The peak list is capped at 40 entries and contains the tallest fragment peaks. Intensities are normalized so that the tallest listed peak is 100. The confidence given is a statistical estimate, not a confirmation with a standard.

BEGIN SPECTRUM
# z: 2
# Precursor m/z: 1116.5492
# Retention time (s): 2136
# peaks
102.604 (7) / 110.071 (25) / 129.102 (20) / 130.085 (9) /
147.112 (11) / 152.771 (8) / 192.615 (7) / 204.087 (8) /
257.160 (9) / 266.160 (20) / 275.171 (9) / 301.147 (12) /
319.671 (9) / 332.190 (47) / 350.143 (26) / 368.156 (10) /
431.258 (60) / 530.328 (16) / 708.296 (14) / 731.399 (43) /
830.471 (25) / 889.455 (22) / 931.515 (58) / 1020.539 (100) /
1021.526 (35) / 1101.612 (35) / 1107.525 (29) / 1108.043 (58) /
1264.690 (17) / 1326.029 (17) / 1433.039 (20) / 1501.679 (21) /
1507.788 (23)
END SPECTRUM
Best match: ETHKDDGGQYGITVSNVVGQK (confidence 99%)
Modifications: none
Elemental formula: C94H150N28O35
Calculated monoisotopic mass: 2231.0818 Da
Matched intensity: 69%
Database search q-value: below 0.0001
Neutral mass: 2231.084 Da
Residues the ladder does not order: E1-H3, K4-Q9, G11-I12, S15-N16
Assigned peaks: {"110.071": "Imm-H", "129.102": "y1-18", "130.085": "y1-17", "147.112": "y1", "257.160": "y2-18", "266.160": "internal-HK", "275.171": "y2", "301.147": "internal-VSN", "332.190": "y3", "350.143": "b3-18", "368.156": "b3", "431.258": "y4", "530.328": "y5", "708.296": "b6-18", "731.399": "y7", "830.471": "y8", "931.515": "y9", "1101.612": "y11", "1107.525": "p-18^2+", "1108.043": "p-17^2+", "1264.690": "y12", "1501.679": "b14"}

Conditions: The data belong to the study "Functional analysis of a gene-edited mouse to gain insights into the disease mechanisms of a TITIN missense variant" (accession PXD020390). In terms of species, the sample is from Mus musculus. Sample conditions: material: heart. The proteins had been digested by trypsin. The mass spectrometer used for acquisition was Q Exactive.